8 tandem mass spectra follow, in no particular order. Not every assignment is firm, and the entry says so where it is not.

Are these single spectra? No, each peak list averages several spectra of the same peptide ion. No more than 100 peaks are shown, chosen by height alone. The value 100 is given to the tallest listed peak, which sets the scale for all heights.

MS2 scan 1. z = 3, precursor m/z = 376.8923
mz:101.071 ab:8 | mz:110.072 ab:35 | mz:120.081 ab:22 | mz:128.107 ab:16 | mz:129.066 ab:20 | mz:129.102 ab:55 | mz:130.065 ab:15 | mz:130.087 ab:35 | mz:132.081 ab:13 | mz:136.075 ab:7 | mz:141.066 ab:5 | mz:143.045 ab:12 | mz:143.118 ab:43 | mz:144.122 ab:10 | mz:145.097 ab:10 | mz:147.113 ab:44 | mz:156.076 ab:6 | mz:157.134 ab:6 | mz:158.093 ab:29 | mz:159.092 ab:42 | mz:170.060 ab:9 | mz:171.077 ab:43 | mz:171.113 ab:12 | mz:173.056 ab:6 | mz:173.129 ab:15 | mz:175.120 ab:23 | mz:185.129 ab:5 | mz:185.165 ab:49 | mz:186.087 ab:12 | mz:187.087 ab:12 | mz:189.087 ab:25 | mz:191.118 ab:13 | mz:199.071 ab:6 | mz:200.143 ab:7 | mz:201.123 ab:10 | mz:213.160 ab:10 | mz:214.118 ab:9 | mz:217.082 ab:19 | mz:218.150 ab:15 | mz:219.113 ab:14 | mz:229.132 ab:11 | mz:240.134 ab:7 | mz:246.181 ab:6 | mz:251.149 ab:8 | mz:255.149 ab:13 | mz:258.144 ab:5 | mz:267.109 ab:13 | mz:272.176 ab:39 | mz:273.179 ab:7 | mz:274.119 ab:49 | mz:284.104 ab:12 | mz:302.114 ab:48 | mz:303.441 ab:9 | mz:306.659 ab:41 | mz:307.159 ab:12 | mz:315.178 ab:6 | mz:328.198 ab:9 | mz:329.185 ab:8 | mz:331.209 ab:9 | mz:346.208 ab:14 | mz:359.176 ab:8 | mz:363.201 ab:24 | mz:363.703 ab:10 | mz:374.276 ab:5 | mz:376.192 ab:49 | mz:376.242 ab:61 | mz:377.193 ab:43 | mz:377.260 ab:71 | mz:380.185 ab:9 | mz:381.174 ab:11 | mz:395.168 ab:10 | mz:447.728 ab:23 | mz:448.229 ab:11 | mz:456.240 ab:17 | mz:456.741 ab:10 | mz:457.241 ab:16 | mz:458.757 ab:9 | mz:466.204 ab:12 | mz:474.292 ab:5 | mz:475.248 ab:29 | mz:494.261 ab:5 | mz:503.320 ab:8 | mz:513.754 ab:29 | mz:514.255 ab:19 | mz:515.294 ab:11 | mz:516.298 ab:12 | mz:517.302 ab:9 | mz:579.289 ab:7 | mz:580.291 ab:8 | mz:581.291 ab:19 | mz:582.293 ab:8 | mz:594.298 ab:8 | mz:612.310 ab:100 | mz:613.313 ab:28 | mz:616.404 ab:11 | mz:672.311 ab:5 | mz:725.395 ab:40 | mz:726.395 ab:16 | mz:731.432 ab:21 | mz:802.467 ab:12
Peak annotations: {"147.113": "y1", "246.181": "y2", "374.276": "y3", "503.320": "y4", "616.404": "y5", "731.432": "y6", "802.467": "y7", "458.757": "y8^2+", "213.160": "b2", "129.102": "y1-18", "130.087": "y1-17", "185.165": "a2"}
Peptide matches:
* LVNADIEKVK (fairly high, 90%)
Source protein: Protein YcgL (ycgL, P0AB43); Organism: Escherichia coli

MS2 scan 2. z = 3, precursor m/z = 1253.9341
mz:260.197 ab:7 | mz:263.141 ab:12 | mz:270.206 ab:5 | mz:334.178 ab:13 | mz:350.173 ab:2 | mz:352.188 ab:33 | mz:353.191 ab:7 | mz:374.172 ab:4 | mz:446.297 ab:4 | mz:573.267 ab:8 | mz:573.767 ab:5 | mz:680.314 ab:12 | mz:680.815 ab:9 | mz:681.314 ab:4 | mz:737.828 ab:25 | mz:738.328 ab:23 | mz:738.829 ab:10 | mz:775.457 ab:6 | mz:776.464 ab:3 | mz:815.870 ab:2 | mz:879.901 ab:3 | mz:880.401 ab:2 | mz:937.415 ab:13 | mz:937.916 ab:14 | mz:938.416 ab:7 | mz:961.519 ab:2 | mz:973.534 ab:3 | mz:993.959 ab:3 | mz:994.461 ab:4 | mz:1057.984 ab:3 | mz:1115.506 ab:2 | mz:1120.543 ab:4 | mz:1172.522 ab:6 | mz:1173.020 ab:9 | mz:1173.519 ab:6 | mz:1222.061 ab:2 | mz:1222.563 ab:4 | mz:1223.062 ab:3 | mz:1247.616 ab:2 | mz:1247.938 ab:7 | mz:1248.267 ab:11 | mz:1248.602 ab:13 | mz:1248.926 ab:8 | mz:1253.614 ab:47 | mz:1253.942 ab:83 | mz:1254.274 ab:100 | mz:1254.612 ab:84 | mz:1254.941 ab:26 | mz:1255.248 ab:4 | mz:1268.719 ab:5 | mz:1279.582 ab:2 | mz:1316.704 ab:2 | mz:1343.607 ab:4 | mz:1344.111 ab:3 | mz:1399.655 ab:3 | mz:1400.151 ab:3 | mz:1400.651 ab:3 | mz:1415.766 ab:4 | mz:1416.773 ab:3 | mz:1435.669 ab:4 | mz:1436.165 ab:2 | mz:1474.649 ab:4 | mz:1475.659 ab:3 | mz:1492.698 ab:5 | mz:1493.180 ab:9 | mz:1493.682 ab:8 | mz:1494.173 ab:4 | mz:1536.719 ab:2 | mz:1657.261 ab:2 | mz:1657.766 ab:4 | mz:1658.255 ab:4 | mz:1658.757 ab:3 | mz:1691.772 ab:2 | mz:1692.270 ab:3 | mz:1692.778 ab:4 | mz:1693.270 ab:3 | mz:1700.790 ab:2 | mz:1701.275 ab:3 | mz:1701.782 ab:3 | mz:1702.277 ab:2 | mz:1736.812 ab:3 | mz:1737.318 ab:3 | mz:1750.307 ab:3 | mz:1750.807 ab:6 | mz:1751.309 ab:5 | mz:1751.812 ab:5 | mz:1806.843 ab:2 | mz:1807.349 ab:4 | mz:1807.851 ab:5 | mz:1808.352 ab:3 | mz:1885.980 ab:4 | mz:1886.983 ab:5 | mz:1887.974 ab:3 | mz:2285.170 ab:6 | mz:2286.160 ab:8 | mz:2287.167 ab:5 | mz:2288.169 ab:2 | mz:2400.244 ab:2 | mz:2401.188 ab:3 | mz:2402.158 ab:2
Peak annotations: {"260.197": "y2", "446.297": "y4", "775.457": "y7", "961.519": "y9", "2401.188": "y22", "573.267": "b9^2+", "680.314": "b11^2+", "1474.649": "b12", "737.828": "b12^2+", "815.870": "b14^2+", "879.901": "b15^2+", "937.415": "b16^2+", "993.959": "b17^2+", "1057.984": "b18^2+", "1172.522": "b20^2+", "1222.061": "b21^2+", "1279.582": "b22^2+", "1343.607": "b23^2+", "1435.669": "b25^2+", "1493.180": "b26^2+", "1750.807": "b31^2+", "1247.938": "precursor-18^3+", "1253.942": "precursor^3+", "573.767": "b9^2+ isotope", "680.815": "b11^2+ isotope", "681.314": "b11^2+ 2nd isotope", "738.328": "b12^2+ isotope", "738.829": "b12^2+ 2nd isotope", "776.464": "y7 isotope", "880.401": "b15^2+ isotope", "937.916": "b16^2+ isotope", "938.416": "b16^2+ 2nd isotope", "994.461": "b17^2+ isotope", "1173.020": "b20^2+ isotope", "1173.519": "b20^2+ 2nd isotope", "1222.563": "b21^2+ isotope", "1223.062": "b21^2+ 2nd isotope", "1248.267": "precursor-18^3+ isotope", "1248.602": "precursor-18^3+ 2nd isotope", "1248.926": "precursor-18^3+ 3rd isotope", "1254.274": "precursor^3+ isotope", "1254.612": "precursor^3+ 2nd isotope", "1254.941": "precursor^3+ 3rd isotope", "1344.111": "b23^2+ isotope", "1436.165": "b25^2+ isotope", "1475.659": "b12 isotope", "1493.682": "b26^2+ isotope", "1494.173": "b26^2+ 2nd isotope", "1751.309": "b31^2+ isotope", "1751.812": "b31^2+ 2nd isotope", "2402.158": "y22 isotope"}
Peptide matches:
* MFNRPNRNDVDDGVQDIQNDVN(+0.98)QLADSLESVLK (low, 55%)
* MFNRPNRNDVDDGVQDIQN(+0.98)DVNQLADSLESVLK (low, 45%)
Source protein: Uncharacterized protein YgaM (ygaM, P0ADQ7); Organism: Escherichia coli

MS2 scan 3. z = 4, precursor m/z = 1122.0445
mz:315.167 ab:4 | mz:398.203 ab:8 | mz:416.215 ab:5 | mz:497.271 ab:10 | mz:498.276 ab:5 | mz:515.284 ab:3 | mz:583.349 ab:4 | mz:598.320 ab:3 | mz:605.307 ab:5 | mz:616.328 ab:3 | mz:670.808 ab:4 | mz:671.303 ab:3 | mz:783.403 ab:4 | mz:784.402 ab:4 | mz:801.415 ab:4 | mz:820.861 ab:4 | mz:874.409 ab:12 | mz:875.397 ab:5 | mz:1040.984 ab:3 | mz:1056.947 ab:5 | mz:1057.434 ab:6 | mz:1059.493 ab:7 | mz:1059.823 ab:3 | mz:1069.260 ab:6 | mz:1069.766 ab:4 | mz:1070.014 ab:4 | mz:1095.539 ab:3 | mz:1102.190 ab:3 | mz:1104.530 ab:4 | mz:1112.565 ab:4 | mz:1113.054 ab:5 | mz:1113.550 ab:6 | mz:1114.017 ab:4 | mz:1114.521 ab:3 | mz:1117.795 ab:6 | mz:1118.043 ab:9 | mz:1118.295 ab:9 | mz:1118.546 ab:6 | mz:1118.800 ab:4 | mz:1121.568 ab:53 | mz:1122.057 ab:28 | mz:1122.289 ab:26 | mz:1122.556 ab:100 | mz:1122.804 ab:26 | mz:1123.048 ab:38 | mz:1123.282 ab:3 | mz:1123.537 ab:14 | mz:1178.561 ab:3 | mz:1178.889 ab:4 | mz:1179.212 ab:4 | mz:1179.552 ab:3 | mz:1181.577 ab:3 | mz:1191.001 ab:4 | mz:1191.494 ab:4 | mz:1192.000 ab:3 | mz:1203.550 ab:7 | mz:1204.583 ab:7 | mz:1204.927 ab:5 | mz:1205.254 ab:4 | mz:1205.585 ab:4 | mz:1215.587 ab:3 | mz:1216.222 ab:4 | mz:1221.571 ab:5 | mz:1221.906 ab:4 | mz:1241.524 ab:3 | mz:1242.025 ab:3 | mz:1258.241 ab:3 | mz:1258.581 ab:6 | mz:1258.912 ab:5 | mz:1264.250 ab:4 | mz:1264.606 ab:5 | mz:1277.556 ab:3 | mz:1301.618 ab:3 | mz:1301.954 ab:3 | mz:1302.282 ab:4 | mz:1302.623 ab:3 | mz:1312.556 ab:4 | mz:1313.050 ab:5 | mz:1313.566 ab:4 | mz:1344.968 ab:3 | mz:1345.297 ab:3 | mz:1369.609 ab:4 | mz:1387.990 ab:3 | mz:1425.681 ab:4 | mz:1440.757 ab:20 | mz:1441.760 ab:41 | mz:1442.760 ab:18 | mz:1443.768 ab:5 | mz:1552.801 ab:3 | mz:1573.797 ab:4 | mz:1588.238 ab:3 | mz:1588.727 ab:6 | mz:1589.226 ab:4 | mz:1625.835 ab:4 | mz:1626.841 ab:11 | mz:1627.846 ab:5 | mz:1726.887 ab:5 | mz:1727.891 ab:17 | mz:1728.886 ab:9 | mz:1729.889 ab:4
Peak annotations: {"605.307": "y5", "874.409": "y8", "1059.493": "y10", "1203.550": "y12", "670.808": "y13^2+", "820.861": "y16^2+", "1056.947": "y20^2+", "1191.001": "y22^2+", "1241.524": "y23^2+", "1312.556": "y25^2+", "1588.238": "y30^2+", "1178.561": "y33^3+", "1301.618": "y36^3+", "583.349": "b5", "1204.583": "b33^3+", "1117.795": "precursor-17^4+", "1122.057": "precursor^4+", "671.303": "y13^2+ isotope", "1057.434": "y20^2+ isotope", "1118.043": "precursor-17^4+ isotope", "1118.295": "precursor-17^4+ 2nd isotope", "1118.546": "precursor-17^4+ 3rd isotope", "1122.289": "precursor^4+ isotope", "1122.556": "precursor^4+ 2nd isotope", "1122.804": "precursor^4+ 3rd isotope", "1178.889": "y33^3+ isotope", "1179.212": "y33^3+ 2nd isotope", "1179.552": "y33^3+ 3rd isotope", "1191.494": "y22^2+ isotope", "1192.000": "y22^2+ 2nd isotope", "1204.927": "b33^3+ isotope", "1205.254": "b33^3+ 2nd isotope", "1205.585": "b33^3+ 3rd isotope", "1242.025": "y23^2+ isotope", "1301.954": "y36^3+ isotope", "1302.282": "y36^3+ 2nd isotope", "1302.623": "y36^3+ 3rd isotope", "1313.050": "y25^2+ isotope", "1313.566": "y25^2+ 2nd isotope", "1588.727": "y30^2+ isotope", "1589.226": "y30^2+ 2nd isotope"}
Peptide matches:
* LVIQELQQTEKPDIIIAATHMGHYDNGEHGSNAPGDVEMAR (high, 99%)
Source protein: Protein UshA (ushA, P07024); Organism: Escherichia coli

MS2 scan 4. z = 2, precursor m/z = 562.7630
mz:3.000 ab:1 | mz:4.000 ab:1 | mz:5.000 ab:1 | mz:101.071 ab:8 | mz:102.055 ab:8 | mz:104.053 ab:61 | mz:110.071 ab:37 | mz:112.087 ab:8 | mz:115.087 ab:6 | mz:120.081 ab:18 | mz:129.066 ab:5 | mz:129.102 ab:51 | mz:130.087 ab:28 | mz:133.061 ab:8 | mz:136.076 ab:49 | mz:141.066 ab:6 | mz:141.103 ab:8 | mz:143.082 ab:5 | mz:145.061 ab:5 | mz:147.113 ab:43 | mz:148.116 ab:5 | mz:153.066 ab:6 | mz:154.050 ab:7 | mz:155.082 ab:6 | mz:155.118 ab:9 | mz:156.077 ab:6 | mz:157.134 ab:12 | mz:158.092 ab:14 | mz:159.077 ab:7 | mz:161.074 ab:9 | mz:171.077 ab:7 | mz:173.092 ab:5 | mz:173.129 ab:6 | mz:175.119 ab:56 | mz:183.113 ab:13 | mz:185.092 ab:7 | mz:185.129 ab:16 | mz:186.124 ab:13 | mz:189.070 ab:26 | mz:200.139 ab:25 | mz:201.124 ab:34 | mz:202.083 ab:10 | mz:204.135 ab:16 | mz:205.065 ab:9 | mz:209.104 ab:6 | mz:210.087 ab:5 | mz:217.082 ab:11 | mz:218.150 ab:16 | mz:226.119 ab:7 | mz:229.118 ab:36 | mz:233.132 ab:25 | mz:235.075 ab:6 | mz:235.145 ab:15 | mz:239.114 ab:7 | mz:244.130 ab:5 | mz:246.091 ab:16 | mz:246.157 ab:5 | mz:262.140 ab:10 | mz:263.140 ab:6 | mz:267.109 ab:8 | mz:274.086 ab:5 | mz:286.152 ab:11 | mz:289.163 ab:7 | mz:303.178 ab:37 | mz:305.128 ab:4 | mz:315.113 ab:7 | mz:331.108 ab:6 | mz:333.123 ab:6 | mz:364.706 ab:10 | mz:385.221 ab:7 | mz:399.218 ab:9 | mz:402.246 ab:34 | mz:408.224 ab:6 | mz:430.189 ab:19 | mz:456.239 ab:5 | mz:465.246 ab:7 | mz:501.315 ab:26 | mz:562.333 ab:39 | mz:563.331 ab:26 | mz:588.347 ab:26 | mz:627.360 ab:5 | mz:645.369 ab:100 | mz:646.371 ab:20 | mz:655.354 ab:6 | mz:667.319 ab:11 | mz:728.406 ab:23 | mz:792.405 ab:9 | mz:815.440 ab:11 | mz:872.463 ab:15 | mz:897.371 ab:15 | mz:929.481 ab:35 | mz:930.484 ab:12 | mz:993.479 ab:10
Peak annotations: {"175.119": "y1", "246.157": "y2", "303.178": "y3", "402.246": "y4", "501.315": "y5", "588.347": "y6", "645.369": "y7", "792.405": "y8", "993.479": "y11", "189.070": "b2", "246.091": "b3", "333.123": "b4", "158.092": "y1-17", "286.152": "y3-17", "385.221": "y4-17", "627.360": "y7-18", "728.406": "y8-64", "815.440": "y9-64", "872.463": "y10-64", "929.481": "y11-64", "315.113": "b4-18", "161.074": "a2", "305.128": "a4", "202.083": "GGS internal", "226.119": "GSV-18 internal", "244.130": "GSV internal", "104.053": "immonium M", "112.087": "immonium R-17", "646.371": "y7 isotope", "930.484": "y11-64 isotope"}
Peptide matches:
* MGGSM(+15.99)GSVVGAR (high, 99%)
Source protein: Acetyl-coenzyme A carboxylase carboxyl transferase subunit beta (accD, P0A9Q5); Organism: Escherichia coli

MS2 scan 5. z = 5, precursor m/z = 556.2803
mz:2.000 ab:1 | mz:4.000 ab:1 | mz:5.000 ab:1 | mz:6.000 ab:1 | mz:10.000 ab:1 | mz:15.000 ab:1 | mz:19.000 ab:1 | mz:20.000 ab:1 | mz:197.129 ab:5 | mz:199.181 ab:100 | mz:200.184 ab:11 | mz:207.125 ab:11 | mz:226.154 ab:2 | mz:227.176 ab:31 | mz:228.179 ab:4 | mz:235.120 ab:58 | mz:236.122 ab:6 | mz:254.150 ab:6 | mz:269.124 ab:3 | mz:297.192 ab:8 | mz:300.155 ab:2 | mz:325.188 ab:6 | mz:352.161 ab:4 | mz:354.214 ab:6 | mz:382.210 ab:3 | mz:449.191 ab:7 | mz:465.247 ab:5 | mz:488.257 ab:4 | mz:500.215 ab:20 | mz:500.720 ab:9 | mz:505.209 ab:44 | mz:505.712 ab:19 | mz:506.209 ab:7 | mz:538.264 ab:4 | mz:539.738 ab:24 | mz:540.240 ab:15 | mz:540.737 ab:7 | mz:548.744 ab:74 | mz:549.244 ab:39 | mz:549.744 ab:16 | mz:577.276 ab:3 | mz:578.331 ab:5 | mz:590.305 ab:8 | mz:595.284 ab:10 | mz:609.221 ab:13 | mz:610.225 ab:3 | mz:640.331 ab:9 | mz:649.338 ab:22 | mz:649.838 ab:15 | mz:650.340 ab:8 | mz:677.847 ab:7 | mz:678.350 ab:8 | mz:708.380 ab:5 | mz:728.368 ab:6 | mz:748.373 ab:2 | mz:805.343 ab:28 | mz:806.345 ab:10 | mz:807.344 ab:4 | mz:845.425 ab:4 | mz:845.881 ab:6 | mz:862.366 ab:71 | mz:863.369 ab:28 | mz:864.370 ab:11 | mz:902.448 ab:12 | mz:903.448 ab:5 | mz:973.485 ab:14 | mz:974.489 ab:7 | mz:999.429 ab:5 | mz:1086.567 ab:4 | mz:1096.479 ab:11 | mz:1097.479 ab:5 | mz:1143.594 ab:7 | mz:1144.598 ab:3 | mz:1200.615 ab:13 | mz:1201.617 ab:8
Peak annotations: {"449.191": "y4", "609.221": "y5", "805.343": "y7", "862.366": "y8", "999.429": "y9", "500.215": "y9^2+", "1096.479": "y10", "548.744": "y10^2+", "845.881": "y16^2+", "227.176": "b2", "578.331": "b7-18", "199.181": "a2", "197.129": "PV internal", "207.125": "PH-28 internal", "235.120": "PH internal", "254.150": "GPV internal", "269.124": "GPGG internal", "300.155": "LAD internal", "325.188": "PGGL internal", "488.257": "PHGPV internal", "200.184": "a2 isotope", "228.179": "b2 isotope", "236.122": "PH internal isotope", "500.720": "y9^2+ isotope", "549.244": "y10^2+ isotope", "549.744": "y10^2+ 2nd isotope", "610.225": "y5 isotope", "806.345": "y7 isotope", "807.344": "y7 2nd isotope", "863.369": "y8 isotope", "864.370": "y8 2nd isotope", "1097.479": "y10 isotope"}
Peptide matches:
* LLTGPGGLAGHIGHTLADPHGPVC(+57.02)GC(+57.02)GR (fairly high, 90%)
Source protein: N-acetylmannosamine kinase (nanK, P45425); Organism: Escherichia coli

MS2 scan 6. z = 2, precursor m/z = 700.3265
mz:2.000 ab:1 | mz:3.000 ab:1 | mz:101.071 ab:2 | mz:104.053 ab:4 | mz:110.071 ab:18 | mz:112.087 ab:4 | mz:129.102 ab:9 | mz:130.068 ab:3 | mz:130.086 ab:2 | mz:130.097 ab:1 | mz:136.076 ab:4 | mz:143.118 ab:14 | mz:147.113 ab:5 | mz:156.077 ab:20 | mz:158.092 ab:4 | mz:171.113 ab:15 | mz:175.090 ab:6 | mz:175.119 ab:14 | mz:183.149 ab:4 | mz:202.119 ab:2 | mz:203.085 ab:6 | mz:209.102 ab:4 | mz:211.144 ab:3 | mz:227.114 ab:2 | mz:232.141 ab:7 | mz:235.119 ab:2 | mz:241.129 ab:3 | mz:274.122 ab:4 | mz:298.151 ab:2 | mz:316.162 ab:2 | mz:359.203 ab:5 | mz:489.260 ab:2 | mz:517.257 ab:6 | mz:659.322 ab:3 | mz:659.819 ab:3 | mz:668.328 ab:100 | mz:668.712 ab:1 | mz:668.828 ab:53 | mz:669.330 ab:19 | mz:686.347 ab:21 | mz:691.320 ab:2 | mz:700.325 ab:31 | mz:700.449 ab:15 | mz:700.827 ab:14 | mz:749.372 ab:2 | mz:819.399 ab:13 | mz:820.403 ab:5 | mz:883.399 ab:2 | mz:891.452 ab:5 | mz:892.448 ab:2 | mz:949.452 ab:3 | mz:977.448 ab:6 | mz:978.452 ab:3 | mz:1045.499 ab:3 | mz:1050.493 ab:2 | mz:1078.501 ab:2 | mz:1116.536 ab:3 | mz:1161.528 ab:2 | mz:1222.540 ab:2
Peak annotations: {"175.119": "y1", "883.399": "y7", "203.085": "b2", "274.122": "b3", "517.257": "b5", "977.448": "b9", "1078.501": "b10", "158.092": "y1-17", "359.203": "y3-64", "819.399": "y7-64", "1161.528": "b11-64", "175.090": "a2", "489.260": "a5", "949.452": "a9", "1050.493": "a10", "668.328": "precursor-64^2+", "691.320": "precursor-18^2+", "700.325": "precursor^2+", "104.053": "immonium M", "112.087": "immonium R-17", "136.076": "immonium Y", "668.828": "precursor-64^2+ isotope", "669.330": "precursor-64^2+ 2nd isotope", "700.827": "precursor^2+ isotope", "820.403": "y7-64 isotope", "978.452": "b9 isotope"}
Peptide matches:
* MAASRPYAETM(+15.99)R (high, 99%)
Source protein: ATP synthase gamma chain (atpG, P0ABA6); Organism: Escherichia coli

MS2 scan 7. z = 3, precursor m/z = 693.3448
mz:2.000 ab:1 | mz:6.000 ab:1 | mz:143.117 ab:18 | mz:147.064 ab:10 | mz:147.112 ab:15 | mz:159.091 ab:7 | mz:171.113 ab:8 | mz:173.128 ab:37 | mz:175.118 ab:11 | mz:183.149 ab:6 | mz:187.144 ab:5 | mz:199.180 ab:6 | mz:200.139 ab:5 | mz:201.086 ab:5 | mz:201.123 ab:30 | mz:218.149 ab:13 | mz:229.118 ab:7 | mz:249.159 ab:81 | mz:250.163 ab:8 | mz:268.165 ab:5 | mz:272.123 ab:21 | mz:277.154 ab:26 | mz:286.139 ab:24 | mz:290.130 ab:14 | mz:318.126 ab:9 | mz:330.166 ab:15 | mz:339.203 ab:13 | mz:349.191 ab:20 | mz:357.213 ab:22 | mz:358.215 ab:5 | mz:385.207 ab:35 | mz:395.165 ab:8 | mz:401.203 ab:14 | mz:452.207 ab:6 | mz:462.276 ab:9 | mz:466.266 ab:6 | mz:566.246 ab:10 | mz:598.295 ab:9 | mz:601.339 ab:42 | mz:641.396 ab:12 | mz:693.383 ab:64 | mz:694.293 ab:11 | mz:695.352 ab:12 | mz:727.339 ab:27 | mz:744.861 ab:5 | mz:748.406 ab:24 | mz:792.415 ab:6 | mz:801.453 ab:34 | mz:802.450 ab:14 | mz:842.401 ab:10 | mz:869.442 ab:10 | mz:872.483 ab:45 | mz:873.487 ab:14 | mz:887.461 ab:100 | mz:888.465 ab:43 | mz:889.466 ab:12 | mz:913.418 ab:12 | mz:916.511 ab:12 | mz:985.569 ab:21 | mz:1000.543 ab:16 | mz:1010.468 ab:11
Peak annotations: {"147.112": "y1", "218.149": "y2", "349.191": "y3", "462.276": "y4", "748.406": "y8", "1010.468": "y10", "277.154": "b2", "842.401": "b7", "200.139": "y2-18", "201.123": "y2-17", "249.159": "a2", "452.207": "AGWH internal", "159.091": "immonium W", "250.163": "a2 isotope"}
Peptide matches:
* LYAGWHNLLDM(+15.99)GGTAIMAK (fairly high, 90%)
Source protein: Putative transport protein YdiK (ydiK, P0AFS7); Organism: Escherichia coli

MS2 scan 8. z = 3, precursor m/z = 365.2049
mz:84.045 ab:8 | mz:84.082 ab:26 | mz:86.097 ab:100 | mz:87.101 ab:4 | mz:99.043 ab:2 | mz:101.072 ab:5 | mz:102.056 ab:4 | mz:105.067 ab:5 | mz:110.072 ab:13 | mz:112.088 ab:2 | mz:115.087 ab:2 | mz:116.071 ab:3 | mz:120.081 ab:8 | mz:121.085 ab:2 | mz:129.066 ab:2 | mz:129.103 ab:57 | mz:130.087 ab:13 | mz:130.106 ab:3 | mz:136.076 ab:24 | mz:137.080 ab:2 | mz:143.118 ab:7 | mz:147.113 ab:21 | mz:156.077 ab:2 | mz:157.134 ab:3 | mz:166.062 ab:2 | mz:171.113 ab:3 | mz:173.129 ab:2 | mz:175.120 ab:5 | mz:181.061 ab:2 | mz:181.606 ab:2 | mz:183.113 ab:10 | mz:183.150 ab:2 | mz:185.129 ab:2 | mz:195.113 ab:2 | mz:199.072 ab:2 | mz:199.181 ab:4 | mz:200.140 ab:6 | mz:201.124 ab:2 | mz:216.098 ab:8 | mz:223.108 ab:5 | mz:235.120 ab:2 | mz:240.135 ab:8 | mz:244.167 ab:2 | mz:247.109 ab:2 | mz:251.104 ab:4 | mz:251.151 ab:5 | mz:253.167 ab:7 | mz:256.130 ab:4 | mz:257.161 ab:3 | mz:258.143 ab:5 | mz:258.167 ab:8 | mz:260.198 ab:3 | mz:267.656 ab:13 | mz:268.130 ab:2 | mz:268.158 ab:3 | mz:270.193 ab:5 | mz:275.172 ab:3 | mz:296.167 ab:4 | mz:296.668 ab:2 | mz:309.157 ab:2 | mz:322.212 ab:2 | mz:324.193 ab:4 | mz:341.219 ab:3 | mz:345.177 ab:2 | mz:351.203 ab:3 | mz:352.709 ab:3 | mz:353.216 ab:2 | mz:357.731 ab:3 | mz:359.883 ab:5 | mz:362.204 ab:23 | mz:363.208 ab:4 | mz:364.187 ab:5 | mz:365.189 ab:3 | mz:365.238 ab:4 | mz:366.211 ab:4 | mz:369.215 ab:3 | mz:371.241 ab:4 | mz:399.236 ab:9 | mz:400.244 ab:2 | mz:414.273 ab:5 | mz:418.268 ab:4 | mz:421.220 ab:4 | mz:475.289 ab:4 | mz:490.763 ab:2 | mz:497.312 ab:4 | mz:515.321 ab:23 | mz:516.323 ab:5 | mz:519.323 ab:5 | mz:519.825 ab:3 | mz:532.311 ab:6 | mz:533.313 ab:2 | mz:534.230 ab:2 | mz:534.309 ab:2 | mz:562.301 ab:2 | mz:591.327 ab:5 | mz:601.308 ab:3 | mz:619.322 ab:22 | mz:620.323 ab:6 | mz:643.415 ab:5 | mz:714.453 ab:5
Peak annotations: {"147.113": "y1", "275.172": "y2", "362.204": "y3", "181.606": "y3^2+", "475.289": "y4", "532.311": "y5", "490.763": "y8^2+", "270.193": "b2", "399.236": "b3", "562.301": "b4", "619.322": "b5", "129.103": "y1-18", "130.087": "y1-17", "257.161": "y2-18", "258.143": "y2-17", "345.177": "y3-17", "253.167": "b2-17", "601.308": "b5-18", "371.241": "a3", "534.309": "a4", "591.327": "a5", "143.118": "GL-28 internal", "171.113": "GL internal", "173.129": "LS-28 internal", "183.113": "LS-18 internal", "201.124": "LS internal", "216.098": "SQ internal", "84.045": "immonium E-18", "84.082": "immonium K-17", "86.097": "immonium L/I", "101.072": "immonium Q", "102.056": "immonium E", "112.088": "immonium R-17", "136.076": "immonium Y", "87.101": "immonium L/I isotope", "130.106": "y1-18 isotope", "137.080": "immonium Y isotope", "363.208": "y3 isotope", "400.244": "b3 isotope", "533.313": "y5 isotope", "620.323": "b5 isotope"}
Peptide matches:
* LREYGLSQK (high, 99%)
Source protein: HTH-type transcriptional regulatory protein TyrR (tyrR, P07604); Organism: Escherichia coli

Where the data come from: The material is from Escherichia coli. Ion dissociation was performed by HCD.